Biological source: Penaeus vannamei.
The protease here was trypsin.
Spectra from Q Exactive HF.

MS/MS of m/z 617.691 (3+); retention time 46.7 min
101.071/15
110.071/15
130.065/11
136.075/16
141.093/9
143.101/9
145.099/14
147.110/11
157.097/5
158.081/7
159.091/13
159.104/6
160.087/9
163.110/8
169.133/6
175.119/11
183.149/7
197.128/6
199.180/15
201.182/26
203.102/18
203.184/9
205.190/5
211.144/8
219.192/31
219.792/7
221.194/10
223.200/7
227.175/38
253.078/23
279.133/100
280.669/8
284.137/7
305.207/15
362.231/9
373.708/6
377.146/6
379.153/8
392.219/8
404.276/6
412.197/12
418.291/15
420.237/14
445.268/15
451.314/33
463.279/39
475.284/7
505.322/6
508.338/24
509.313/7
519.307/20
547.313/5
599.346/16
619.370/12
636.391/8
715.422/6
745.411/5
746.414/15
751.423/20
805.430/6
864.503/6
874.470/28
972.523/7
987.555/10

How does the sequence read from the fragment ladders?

The precursor ion (m/z 617.691, charge 3+) has a neutral mass of 1850.051 Da.

Series: y; read from: C-terminus; start: water plus a proton (19.018):
y1 451.314: +432.296 = K(+304.21)
y2 508.338: +57.024 = G
y3 636.391: +128.053 = Q
y4 751.423: +115.032 = D
y5 864.503: +113.080 = L/I
MH+ exceeds the last y ion by 986.56, corresponding to an unassigned stretch

Beginning at a proton (1.007), read the b ions from the N-terminus:
b1 362.231: +361.224 = G with the terminal +304.21
b2 463.279: +101.048 = T
b4 746.414: +283.135 = a gap that could be P + W
b5 874.470: +128.056 = Q
b6 987.555: +113.085 = L/I

These singly charged ions give only part of the sequence: [+304.2054]-GT[gap 283.135]QLLDQGK[+304.2054]. L stands for leucine or isoleucine, which have the same mass.

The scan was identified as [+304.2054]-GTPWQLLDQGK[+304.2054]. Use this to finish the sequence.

- PW: calculated 283.132, observed 283.135
The whole peptide comes to 1850.051 Da, against 1850.051 measured.

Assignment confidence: firm, 99%
Explained peaks: imm Q = 101.071, imm W = 159.091, b1 = 362.231, PWQ internal = 412.197, b2-H2O = 445.268, y1 = 451.314, b2 = 463.279, y2 = 508.338, y3-NH3 = 619.370, y3 = 636.391, y10++ = 745.411, b4 = 746.414, y4 = 751.423, y5 = 864.503, b5 = 874.470, b6 = 987.555